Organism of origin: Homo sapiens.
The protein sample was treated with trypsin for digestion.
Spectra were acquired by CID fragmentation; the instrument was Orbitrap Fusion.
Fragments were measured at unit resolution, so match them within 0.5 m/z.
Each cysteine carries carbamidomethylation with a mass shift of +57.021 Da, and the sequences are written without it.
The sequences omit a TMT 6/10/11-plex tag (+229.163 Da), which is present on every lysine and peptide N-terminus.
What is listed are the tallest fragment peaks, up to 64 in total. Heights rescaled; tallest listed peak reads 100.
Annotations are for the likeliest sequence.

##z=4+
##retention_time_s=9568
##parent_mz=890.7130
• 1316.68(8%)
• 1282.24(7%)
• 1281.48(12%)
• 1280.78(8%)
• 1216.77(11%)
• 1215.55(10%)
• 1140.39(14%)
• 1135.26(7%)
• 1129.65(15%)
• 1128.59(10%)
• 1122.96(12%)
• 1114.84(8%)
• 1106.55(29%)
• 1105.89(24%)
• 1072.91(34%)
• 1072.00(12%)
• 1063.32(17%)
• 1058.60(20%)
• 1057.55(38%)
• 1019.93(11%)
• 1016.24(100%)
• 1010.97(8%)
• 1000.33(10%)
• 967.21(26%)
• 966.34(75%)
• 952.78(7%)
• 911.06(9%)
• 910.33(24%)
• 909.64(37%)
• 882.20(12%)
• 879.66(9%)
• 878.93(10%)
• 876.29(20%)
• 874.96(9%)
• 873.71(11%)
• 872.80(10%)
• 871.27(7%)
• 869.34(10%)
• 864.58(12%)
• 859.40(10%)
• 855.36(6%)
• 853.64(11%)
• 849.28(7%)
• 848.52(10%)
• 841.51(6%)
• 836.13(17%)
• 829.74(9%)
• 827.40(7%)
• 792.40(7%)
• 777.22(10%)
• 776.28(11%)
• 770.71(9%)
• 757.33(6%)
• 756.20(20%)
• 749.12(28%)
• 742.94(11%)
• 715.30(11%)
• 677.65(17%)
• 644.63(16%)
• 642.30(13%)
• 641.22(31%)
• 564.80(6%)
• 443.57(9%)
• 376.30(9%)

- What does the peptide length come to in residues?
  Peptide length = 29 residues.

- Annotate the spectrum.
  {"641.22": "y5", "756.20": "y6 +D", "1000.33": "y8 +IM", "1057.55": "y9 +G", "1128.59": "y10 +A", "564.80": "y10 2+", "1215.55": "y11 +S", "1316.68": "y12 +T", "1281.48": "y23 2+", "836.13": "b12 2+", "909.64": "b13 2+ +F", "966.34": "b14 2+ +I", "1072.00": "b16 2+ +VL", "1122.96": "b17 2+ +T", "1216.77": "b19 2+ +TS", "1280.78": "b21 2+ +AG", "869.34": "y7-H2O", "642.30": "y5 M+1", "757.33": "y6 M+1", "1058.60": "y9 M+1"}

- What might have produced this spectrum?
  WQNNLLPSRQFGFIVLTTSAGIMDHEEAR
Certainty: 99%

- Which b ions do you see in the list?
  b12, b13, b14, b16, b17, b19 and b21.

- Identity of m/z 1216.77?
  m/z 1216.77: b19 2+, the first 19 residues (WQNNLLPSRQFGFIVLTTS), charge 2+.

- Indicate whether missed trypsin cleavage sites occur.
  1, after R9.